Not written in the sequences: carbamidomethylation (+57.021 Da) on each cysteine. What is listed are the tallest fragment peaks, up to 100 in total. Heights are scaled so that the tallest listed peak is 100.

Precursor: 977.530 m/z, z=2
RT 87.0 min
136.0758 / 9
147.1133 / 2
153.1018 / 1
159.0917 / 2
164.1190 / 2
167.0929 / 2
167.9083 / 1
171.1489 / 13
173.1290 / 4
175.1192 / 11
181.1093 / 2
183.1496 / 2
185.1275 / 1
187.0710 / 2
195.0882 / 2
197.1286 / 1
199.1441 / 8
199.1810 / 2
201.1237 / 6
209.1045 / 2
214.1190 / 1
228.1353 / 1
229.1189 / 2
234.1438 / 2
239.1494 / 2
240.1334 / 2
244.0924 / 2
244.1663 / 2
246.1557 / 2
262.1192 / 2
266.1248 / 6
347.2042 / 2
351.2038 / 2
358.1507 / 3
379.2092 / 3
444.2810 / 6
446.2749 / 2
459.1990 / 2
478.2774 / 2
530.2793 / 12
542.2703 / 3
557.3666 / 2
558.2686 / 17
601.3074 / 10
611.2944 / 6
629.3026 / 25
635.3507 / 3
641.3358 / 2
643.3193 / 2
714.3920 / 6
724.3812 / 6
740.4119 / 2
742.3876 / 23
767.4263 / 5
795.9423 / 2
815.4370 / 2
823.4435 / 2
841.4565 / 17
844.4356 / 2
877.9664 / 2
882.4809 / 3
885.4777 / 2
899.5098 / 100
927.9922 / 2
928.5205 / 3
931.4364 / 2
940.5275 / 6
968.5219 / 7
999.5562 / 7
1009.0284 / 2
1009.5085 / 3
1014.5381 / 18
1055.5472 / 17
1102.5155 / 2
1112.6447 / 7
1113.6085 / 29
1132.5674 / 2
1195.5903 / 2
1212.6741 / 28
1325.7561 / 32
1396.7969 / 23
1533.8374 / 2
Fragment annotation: 136.0758 immonium Y | 159.0917 immonium W | 167.0929 int(GH-CO) | 171.1489 int(VV-CO) | 173.1290 a2 | 175.1192 y1 | 181.1093 int(HA-CO) | 185.1275 int(AL) | 195.0882 int(GH) | 199.1441 int(VV) | 201.1237 b2 | 209.1045 int(HA) | 246.1557 y2 | 266.1248 int(GHA) | 347.2042 y3 | 358.1507 int(YGH) | 379.2092 int(GHAL) | 446.2749 y4 | 459.1990 int(TYGH) | 558.2686 b5 | 601.3074 a6 | 611.2944 b6-H2O | 629.3026 b6 | 714.3920 a7 | 724.3812 b7-H2O | 742.3876 b7 | 767.4263 y14^2+ | 795.9423 y15^2+ | 823.4435 b8-H2O | 841.4565 b8 | 882.4809 y8-NH3 | 899.5098 y8 | 927.9922 y17^2+ | 940.5275 b9 | 968.5219 parent-H2O^2+ | 1014.5381 y9 | 1055.5472 b10 | 1113.6085 y10 | 1212.6741 y11 | 1325.7561 y12 | 1396.7969 y13
Plausible peptides:
1. VTYGHALVVDPWGLVTAR (secure)
Modifications: none
Chemical formula: C91H140N24O24
Theoretical neutral mass: 1953.0472 Da
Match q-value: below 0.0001
Observed mass: 1953.045 Da
Probable second peptide in the scan: DLADQSNVLALNAAIEAAR, charge 2, m/z 978.02; its peaks: 229.1189 b2 | 815.4370 y8 | 928.5205 y9 | 999.5562 y10 | 1112.6447 y11

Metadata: The sample material stems from Myxococcus xanthus DK 1622. Sample details: strain: DK1622 derivative. Digestion: trypsin. Mass spectrometer used: Q Exactive.